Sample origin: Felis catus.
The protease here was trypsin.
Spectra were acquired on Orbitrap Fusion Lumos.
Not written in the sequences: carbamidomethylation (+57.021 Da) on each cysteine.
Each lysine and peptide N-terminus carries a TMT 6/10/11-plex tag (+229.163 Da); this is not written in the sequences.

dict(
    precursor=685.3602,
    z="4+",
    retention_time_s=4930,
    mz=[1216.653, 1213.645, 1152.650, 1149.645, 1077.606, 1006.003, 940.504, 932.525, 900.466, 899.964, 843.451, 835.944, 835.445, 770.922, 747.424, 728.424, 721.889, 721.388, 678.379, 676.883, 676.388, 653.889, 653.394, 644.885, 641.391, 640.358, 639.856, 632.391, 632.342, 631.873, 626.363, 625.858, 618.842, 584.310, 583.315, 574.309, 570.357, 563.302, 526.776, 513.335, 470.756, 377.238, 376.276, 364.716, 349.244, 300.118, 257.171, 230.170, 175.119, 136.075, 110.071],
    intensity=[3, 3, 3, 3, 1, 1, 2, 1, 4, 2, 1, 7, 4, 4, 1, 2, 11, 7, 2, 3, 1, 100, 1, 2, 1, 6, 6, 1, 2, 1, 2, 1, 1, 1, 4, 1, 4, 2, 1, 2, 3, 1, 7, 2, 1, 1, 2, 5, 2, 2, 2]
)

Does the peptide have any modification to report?
No, nothing to report.

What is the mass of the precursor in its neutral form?
2737.412 Da [(m/z − 1.00728) × 4].

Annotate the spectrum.
m/z 376.28: y_1
m/z 513.34: y_2
m/z 257.17: y_2^2
m/z 570.36: y_3
m/z 641.39: y_4
m/z 728.42: y_5
m/z 364.72: y_5^2
m/z 843.45: y_6
m/z 940.50: y_7
m/z 470.76: y_7^2
m/z 583.32: b_8^2
m/z 639.86: b_9^2
m/z 721.39: b_10^2
m/z 770.92: b_11^2
m/z 835.45: b_12^2
m/z 899.96: b_13^2
m/z 1006.00: b_15^2
m/z 574.31: b_8-18^2
m/z 300.12: internal-PDS
m/z 110.07: imm H
m/z 136.08: imm Y
m/z 230.17: tag ion
m/z 640.36: b_9^2 M+1
m/z 721.89: b_10^2 M+1
m/z 835.94: b_12^2 M+1
m/z 900.47: b_13^2 M+1

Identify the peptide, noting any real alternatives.
AERPAFYTIYVEEPDSAGHK
Probability correct: 0.99

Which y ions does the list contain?
y1, y2, y3, y4, y5, y6 and y7.

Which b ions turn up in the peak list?
b8, b9, b10, b11, b12, b13 and b15.

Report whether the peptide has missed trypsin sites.
Zero missed sites.

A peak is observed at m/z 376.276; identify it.
What appears at m/z 376.276 is y_1, namely the last residue (K), charge 1+.